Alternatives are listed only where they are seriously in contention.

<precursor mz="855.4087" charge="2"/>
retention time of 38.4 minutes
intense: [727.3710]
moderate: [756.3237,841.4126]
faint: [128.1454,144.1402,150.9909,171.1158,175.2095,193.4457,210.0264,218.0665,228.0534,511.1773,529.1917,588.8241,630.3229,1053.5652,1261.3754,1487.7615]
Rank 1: [Gln->pyro-Glu]-QDSNTQVINPPNSGQK 90%
Modifications: cyclisation to pyroglutamate on the N-terminus; Calculated mass: 1708.8016 Da; Precursor mass error: +0.7 ppm; Matched intensity: 69%; Backbone bonds with an ion: 6 of 15; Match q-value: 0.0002; Source protein: Vacuolating cytotoxin autotransporter (vacA, Q60FL9); Residues whose order the peaks leave open: Q1-T5, P11-K16
Annotation: {"b5-H2O": 511.1773, "b5": 529.1917, "y6": 630.3229, "y7": 727.3710, "b7": 756.3237, "y8": 841.4126, "y10": 1053.5652}

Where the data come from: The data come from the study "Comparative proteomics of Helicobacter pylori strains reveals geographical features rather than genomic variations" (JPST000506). Sample conditions: organism: Helicobacter pylori. Cleaved with trypsin.